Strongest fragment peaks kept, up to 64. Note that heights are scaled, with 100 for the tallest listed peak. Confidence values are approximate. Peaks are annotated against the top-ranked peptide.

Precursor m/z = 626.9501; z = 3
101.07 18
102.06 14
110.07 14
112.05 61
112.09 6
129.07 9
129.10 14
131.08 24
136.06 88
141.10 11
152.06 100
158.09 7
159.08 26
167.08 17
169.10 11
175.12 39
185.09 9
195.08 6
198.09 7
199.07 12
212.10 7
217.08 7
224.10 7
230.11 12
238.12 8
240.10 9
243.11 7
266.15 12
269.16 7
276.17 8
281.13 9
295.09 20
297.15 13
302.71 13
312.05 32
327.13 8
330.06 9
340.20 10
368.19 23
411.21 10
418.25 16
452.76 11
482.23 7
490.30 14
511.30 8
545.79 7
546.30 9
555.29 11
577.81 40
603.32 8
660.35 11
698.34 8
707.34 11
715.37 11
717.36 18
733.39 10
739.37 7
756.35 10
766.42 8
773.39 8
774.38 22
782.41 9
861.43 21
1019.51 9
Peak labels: {"y(1)": 175.12, "y(6)": 546.30, "y(7)": 603.32, "y(8)": 660.35, "y(9)": 717.36, "y(10)": 774.38, "y(11)": 861.43, "y(17) 2+": 707.34, "b(2)": 129.07, "y(1)-NH3": 158.09, "y(17)-H2O 2+": 698.34, "b(3)-H3PO4": 198.09, "b(4)-H3PO4": 297.15, "b(5)-H3PO4": 368.19, "a(2)": 101.07, "int(GGGA)": 243.11, "int(APP)": 266.15, "int(PPASE)": 482.23, "immonium E": 102.06, "immonium R-NH3": 112.09}
Assignment: AGS[Phospho]VAPPASEASGGGGGGAVSR [0.75]; alternatively AGSVAPPAS[Phospho]EASGGGGGGAVSR [0.25]
Protein match: Nuclear condensin complex subunit 3 (NCU06216, Q7SBA7) | Residues: 1003-1024

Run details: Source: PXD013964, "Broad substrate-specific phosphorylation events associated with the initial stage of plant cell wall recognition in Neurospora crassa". The sample was sourced from Neurospora crassa. Peptides were generated by digestion with trypsin. Spectra from Q Exactive.